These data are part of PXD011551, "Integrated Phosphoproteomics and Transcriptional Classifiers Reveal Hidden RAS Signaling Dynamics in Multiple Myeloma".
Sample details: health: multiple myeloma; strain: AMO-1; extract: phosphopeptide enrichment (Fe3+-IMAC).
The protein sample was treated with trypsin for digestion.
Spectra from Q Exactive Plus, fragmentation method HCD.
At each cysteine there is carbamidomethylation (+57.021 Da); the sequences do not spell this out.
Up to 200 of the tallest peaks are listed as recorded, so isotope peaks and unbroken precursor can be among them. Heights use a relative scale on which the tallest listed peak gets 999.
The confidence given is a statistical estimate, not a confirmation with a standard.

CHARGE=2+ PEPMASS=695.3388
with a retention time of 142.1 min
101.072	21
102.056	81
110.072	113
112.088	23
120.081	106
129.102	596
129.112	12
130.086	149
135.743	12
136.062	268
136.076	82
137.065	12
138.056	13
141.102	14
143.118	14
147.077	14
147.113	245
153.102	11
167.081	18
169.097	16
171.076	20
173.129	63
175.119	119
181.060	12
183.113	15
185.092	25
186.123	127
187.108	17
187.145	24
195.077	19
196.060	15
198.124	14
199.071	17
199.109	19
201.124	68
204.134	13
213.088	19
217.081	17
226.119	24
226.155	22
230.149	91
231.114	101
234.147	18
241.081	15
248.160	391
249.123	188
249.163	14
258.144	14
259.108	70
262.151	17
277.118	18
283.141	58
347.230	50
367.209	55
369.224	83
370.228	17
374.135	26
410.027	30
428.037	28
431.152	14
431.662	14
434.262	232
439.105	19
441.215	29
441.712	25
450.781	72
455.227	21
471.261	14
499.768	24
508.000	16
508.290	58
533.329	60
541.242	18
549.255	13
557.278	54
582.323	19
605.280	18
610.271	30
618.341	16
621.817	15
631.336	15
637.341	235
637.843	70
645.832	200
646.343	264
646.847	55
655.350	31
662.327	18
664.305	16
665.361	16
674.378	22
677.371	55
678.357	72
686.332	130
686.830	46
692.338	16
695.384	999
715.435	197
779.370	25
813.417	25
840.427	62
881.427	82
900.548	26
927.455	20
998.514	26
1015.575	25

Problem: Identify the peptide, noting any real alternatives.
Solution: EFDGKS[Phospho]LVSVTK
Posterior probability: 99%

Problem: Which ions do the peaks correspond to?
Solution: y1-18 129.102, y2 248.160, precursor-98^2 646.343, y1 147.113, y4 434.262, y7-98 715.435, a2 249.123, y1-17 130.086, precursor-18^2 686.332, int GK 186.123, imm. F 120.081, y2-18 230.149, a1 102.056, y9-98^2 450.781, b2-18 259.108, int VT 201.124, int VT-28 173.129, y5 533.329, y10-98^2 508.290, precursor-98^2 13C 646.847, y10^2 557.278, y3 347.230, precursor-18^2 13C 686.830, y9-98 900.548, b3-18 374.135, y7 813.417, y10-98 1015.575, y9^2 499.768, b2 277.118, int VS 187.108, int VS-18 169.097, int VT-18 183.113, y11-18^2 621.817, y2 13C 249.163, y8^2 471.261, b4-18 431.152

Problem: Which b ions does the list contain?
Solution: b2.